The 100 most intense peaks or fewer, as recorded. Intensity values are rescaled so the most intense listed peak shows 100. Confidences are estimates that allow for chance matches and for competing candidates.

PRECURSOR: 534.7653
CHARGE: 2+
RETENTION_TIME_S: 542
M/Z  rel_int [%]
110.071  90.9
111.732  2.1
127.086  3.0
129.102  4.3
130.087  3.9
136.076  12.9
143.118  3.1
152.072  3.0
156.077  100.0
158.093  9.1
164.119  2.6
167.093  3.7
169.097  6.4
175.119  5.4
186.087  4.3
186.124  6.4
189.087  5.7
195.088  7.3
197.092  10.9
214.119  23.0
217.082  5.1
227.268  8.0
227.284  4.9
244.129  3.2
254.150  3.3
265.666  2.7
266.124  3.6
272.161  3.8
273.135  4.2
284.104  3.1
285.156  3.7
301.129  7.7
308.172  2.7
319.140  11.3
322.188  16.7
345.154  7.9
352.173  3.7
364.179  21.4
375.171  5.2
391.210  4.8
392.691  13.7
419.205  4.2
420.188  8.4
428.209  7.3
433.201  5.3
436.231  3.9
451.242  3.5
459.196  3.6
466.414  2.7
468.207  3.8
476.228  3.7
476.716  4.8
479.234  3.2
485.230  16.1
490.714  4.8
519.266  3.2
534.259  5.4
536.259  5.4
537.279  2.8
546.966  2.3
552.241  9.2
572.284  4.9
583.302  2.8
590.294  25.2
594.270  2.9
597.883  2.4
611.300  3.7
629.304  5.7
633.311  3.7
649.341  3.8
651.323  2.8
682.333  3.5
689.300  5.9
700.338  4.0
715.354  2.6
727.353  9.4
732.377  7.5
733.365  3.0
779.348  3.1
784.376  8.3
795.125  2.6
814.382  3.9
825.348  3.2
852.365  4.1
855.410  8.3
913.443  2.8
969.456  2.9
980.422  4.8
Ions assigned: 156.077: y_1+, 319.140: y_2+, 420.188: y_3+, 590.294: y_5+, 727.353: y_6+, 364.179: y_6++, 784.376: y_7+, 392.691: y_7++, 855.410: y_8+, 428.209: y_8++, 969.456: y_9+, 485.230: y_9++, 214.119: b_2+, 285.156: b_3+, 479.234: b_5+, 649.341: b_7+, 301.129: y_2-H2O+, 572.284: y_5-H2O+, 419.205: y_8-H2O++, 476.228: y_9-H2O++, 476.716: y_9-NH3++, 197.092: b_2-NH3+, 732.377: b_8-H2O+, 733.365: b_8-NH3+, 186.124: a_2+, 451.242: a_5+, 158.093: NA-CO internal, 167.093: GH-CO internal, 186.087: NA internal, 195.088: GH internal, 254.150: GLT-H2O internal, 266.124: AGH internal, 272.161: GLT internal, 308.172: HGL internal, 110.071: immonium H, 136.076: immonium Y
Matches:
1. VNAGHGLTYH (confident)
Molecular formula: C47H69N15O14
Monoisotopic mass: 1067.5148 Da
Intensity explained: 67%
Cleavages seen: 8 of 9
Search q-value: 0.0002
Termini: one end was not made by the enzyme
Residues the ladder does not order: G6-L7

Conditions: The protease here was trypsin. How were the ions fragmented? By HCD.